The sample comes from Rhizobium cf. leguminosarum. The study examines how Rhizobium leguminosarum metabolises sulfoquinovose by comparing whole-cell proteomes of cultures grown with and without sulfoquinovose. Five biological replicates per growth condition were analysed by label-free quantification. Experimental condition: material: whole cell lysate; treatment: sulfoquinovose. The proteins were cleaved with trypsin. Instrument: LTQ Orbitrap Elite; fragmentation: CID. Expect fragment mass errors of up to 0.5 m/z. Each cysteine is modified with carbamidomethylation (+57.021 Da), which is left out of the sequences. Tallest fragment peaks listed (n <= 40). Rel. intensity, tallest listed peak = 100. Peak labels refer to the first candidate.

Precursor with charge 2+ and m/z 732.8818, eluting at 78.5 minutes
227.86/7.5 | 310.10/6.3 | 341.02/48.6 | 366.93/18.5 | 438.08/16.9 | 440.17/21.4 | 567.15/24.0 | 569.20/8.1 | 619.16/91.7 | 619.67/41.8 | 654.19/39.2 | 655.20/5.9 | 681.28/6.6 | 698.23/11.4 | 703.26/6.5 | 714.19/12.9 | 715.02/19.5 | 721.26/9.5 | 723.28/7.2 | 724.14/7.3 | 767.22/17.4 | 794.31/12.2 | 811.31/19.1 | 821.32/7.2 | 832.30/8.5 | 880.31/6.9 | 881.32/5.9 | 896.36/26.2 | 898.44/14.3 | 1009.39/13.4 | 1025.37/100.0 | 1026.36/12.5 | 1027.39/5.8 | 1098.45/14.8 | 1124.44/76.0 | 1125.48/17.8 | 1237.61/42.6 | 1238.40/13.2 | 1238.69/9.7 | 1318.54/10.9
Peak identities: y(2) = 310.10, y(3) = 366.93, y(4) = 438.08, y(5) = 567.15, y(6) = 654.19, y(7) = 767.22, y(8) = 896.36, y(9) = 1025.37, y(10) = 1124.44, y(11) = 1237.61, y(11)++ = 619.16, b(2) = 227.86, b(3) = 341.02, b(4) = 440.17, b(5) = 569.20, b(6) = 698.23, b(7) = 811.31, b(8) = 898.44, b(9) = 1027.39, b(10) = 1098.45, b(12) = 1318.54, b(6)-NH3 = 681.28, b(7)-NH3 = 794.31, b(8)-H2O = 880.31, b(9)-H2O = 1009.39, y(6) isotope = 655.20, y(9) isotope = 1026.36, y(10) isotope = 1125.48
Ranked matches:
1. NLLVEELSEAGYK, 0.99
Modified residues: none; Error: -1.2 ppm; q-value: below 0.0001